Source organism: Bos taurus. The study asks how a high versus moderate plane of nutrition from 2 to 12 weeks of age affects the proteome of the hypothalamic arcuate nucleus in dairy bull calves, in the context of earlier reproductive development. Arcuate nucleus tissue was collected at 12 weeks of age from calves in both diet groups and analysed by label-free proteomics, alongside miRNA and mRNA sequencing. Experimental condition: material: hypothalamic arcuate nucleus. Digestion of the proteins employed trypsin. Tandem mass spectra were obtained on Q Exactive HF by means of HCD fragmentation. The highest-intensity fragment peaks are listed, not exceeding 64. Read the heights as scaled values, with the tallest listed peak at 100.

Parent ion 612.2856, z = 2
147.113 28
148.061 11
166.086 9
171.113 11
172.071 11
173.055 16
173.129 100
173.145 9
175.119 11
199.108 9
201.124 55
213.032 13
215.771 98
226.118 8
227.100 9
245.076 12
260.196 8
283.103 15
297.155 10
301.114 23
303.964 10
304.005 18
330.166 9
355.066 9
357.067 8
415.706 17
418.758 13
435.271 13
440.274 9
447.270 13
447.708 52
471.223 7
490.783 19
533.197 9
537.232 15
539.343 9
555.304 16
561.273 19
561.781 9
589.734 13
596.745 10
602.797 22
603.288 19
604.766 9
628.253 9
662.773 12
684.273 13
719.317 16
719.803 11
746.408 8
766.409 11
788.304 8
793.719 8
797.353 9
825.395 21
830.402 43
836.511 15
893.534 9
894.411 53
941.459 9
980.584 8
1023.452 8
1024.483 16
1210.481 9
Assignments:
m/z 147.113: y1 +K
m/z 537.232: y4 +EM(+15.99)N
m/z 684.273: y5 +M(+15.99)
m/z 797.353: y6 +L
m/z 894.411: y7 +P
m/z 447.708: y7^2
m/z 1023.452: y8 +E
m/z 201.124: b2 +SL
m/z 330.166: b3 +E
m/z 415.706: y7-64^2
m/z 173.129: a2
m/z 603.288: precursor-18^2
Sequences that fit:
* SLEPLM(+15.99)EM(+15.99)NK, 0.99
Formula: C50H86N12O19S2
Calculated mass: 1222.5574 Da
Precursor error: -0.6 ppm
Explained intensity: 34%
Backbone bonds with an ion: 6 of 9
Taxon: Bos taurus
Precursor neutral mass: 1222.557 Da